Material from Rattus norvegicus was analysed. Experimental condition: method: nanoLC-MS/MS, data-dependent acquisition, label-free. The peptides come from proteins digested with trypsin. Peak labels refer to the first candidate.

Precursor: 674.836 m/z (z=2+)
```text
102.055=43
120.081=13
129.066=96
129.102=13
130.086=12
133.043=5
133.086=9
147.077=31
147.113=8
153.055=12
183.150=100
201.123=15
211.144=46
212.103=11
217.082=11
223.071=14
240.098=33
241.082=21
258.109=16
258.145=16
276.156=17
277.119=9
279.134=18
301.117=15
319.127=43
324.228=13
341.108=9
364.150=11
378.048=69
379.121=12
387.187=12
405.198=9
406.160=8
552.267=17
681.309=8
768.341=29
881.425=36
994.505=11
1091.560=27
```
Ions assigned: 102.055 [a1] | 120.081 [imm F] | 129.102 [y1-H2O] | 130.086 [y1-NH3] | 147.113 [y1] | 240.098 [b2-H2O] | 241.082 [b2-NH3] | 258.109 [b2] | 258.145 [y2-H2O] | 276.156 [y2] | 324.228 [int(PIL)] | 364.150 [int(SEF)] | 387.187 [y3-H2O] | 405.198 [y3] | 406.160 [int(EFQ[Deamidated])] | 552.267 [y4] | 681.309 [y5] | 768.341 [y6] | 881.425 [y7] | 994.505 [y8] | 1091.560 [y9]
Call: EQPILSEFQ[Deamidated]EK
ID confidence: 0.99
Also possible: none
PTMs: deamidation on Q9
Theoretical neutral mass: 1347.6558 Da
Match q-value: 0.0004